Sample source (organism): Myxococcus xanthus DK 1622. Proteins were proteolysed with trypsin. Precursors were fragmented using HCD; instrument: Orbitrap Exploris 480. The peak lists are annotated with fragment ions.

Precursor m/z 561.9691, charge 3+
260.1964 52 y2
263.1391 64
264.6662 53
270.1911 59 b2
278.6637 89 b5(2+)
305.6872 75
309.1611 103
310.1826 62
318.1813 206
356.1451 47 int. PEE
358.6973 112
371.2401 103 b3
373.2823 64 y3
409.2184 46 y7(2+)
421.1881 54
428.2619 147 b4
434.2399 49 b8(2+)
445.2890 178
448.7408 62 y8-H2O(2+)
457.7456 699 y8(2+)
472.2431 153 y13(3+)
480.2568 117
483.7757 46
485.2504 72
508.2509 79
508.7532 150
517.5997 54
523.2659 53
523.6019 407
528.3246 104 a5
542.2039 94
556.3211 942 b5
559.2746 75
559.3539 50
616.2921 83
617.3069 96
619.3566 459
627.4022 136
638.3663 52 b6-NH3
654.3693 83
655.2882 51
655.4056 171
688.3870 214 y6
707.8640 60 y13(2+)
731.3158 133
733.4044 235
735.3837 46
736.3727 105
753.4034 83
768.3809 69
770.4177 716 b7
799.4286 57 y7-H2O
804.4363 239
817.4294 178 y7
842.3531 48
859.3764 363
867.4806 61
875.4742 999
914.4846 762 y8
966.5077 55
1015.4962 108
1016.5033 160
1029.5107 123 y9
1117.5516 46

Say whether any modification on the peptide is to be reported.
No, there is none to report.

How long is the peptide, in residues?
Length: 15 residues.

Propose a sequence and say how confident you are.
RLTGQVDPEEADLLK - near certain, 99%
Likely also present: YVQDMYFR, charge 2, m/z 561.26; its peaks: 263.14 [b2]; 485.25 [y3]; 616.29 [y4]; 731.32 [y5]; 859.38 [y6]